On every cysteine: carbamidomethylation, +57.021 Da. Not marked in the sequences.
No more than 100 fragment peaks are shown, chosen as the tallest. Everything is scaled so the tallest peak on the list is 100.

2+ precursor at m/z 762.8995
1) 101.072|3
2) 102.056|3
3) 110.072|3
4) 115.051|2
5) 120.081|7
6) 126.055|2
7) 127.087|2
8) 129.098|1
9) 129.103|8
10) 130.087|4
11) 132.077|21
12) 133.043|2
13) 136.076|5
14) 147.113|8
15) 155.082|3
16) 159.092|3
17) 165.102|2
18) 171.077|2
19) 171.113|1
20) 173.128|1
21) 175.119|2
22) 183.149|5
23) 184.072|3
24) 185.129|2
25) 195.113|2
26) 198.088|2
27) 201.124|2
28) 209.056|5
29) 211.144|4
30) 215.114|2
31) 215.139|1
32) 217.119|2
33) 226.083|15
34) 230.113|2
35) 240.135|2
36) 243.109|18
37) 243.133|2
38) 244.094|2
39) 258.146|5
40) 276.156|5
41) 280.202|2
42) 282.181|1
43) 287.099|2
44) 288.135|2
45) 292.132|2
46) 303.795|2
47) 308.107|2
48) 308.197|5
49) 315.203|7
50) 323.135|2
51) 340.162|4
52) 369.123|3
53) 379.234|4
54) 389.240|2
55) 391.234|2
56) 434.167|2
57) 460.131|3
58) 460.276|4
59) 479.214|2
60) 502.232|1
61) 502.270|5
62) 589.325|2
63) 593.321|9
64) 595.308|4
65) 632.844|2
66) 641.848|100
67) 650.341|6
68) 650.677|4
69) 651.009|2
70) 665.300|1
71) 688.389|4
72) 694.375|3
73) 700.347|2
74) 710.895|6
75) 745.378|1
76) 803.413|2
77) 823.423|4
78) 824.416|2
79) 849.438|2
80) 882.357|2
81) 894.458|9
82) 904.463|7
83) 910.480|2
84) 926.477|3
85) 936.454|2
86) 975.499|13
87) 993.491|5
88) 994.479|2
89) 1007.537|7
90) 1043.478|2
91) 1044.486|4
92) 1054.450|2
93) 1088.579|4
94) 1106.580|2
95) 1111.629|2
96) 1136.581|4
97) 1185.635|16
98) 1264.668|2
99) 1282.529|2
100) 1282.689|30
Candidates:
1. NQPPIATDVEAIEK (99%)
Mods: none
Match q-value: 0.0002
Peaks accounted for: 641.85: y(12)^2+ | 1282.69: y(12) | 243.11: b(2) | 1185.64: y(11) | 226.08: b(2)-NH3 | 975.50: y(9) | 593.32: y(11)^2+ | 129.10: y(1)-H2O | 147.11: y(1) | 904.46: y(8) | 276.16: y(2) | 258.15: y(2)-H2O | 183.15: int PI-CO | 308.20: int PPI | 340.16: b(3) | 460.28: y(4) | 688.39: y(6) | 130.09: y(1)-NH3 | 1088.58: y(10) | 379.23: int PPIA | 595.31: int PPIATD | 211.14: int PI | 101.07: imm(Q) | 102.06: imm(E) | 215.11: a(2) | 632.84: y(12)-H2O^2+ | 1264.67: y(12)-H2O | 243.13: int IE | 589.33: y(5) | 323.14: b(3)-NH3 | 195.11: int PP | 389.24: y(3) | 803.41: y(7) | 185.13: int IA | 282.18: int PIA | 215.14: int IE-CO

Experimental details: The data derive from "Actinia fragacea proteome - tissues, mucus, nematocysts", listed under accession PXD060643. Organism(s): Actinia fragacea. The sample: extract: SDT buffer protein extract, trypsin digest. Protease used: trypsin. Instrument and fragmentation method: Q Exactive HF, HCD.